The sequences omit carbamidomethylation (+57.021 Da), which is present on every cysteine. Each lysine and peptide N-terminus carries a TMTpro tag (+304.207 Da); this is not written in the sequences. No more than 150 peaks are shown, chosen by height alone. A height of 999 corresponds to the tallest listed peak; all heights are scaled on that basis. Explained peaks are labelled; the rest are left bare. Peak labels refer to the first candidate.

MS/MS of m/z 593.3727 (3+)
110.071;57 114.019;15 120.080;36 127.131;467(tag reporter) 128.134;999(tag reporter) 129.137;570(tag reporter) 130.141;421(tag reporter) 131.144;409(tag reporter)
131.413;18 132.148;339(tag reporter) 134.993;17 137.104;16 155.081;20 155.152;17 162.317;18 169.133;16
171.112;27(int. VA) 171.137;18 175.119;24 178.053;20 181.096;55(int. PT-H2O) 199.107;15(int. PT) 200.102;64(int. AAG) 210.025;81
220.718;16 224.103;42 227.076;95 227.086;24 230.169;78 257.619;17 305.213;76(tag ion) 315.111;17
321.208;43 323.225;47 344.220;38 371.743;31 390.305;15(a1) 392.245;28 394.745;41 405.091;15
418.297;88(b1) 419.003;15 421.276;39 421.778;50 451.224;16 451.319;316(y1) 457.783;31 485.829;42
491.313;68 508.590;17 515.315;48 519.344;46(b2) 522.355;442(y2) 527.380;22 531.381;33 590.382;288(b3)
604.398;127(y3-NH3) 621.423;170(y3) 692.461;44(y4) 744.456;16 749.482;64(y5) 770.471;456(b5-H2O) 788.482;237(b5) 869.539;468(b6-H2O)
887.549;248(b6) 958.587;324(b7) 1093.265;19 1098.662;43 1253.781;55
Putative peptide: LTAPTVAAGAVAK (99%)
PTMs: only the fixed ones
Elemental formula: C68[13C]14H142N16[15N]4O22
Monoisotopic mass: 1777.0959 Da
Precursor error: +0.2 ppm
Explained intensity: 83%
Bond coverage: 11 of 12
Stretches of unproven order: P4-T5

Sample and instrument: Protein cleavage by trypsin. Mass spectrometer used: Orbitrap Exploris 480. The peak lists were processed by MaxQuant, which moves fragments of known charge to their 1+ m/z.